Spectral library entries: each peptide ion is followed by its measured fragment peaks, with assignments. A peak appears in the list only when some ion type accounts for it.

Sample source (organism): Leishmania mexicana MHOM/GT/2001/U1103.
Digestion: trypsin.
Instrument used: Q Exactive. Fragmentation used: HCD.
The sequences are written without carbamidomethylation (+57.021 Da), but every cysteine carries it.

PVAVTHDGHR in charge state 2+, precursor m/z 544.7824
- (369.1998,1.000) "y3"
- (892.4398,0.780) "y8"
- (722.3290,0.607) "y6"
- (197.1281,0.537) "b2"
- (268.1651,0.406) "b3"
- (621.2865,0.157) "y5"
- (821.3936,0.149) "y7"
- (484.2260,0.141) "y4"
- (411.2075,0.133) "y7^2"
- (991.5021,0.124) "y9"
- (361.6695,0.122) "y6^2"
Assignment confidence: almost certain